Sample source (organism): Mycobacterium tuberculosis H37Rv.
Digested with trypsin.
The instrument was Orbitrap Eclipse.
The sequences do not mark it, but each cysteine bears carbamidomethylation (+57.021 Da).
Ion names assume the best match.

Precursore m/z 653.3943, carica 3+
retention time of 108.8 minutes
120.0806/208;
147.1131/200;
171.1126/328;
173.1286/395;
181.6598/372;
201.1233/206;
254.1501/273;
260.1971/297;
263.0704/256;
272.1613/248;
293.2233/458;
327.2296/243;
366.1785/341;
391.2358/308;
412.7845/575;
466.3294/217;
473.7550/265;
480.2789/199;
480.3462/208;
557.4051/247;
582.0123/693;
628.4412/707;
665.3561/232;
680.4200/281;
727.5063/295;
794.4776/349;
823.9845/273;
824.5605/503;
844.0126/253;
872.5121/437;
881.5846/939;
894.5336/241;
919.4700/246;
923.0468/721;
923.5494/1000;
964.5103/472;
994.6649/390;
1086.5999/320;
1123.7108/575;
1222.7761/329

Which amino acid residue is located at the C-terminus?
K, lysine.

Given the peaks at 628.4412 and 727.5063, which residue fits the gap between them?
A difference of 99.0651 is observed; it matches valine (V), residue mass 99.0684.

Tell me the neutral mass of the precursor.
First m/z − 1.00728, then × 3: 1957.161 Da.

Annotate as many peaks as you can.
y1 +K at 147.11, y2 +L at 260.20, y5 +LAL at 557.41, y6 +A at 628.44, y7 +V at 727.51, y8 +P at 824.56, y8^2 at 412.78, y9 +G at 881.58, y10 +L at 994.66, y11 +E at 1123.71, y12 +V at 1222.78, y13^2 +H at 680.42, y15^2 +VE at 794.48, y16^2 +V at 844.01, y17^2 +T at 894.53, y18^2 +G at 923.05, b2 +LG at 171.11, b3 +T at 272.16, b9 at 964.51, b3-18 at 254.15, b9-18^2 at 473.76, internal-TV-28 at 173.13, internal-TV at 201.12, internal-VEH at 366.18, y18^2+i at 923.55

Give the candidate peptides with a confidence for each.
LGTVVEHVELGPVALALLK
Certainty: near certain
Alternative assignments: nothing close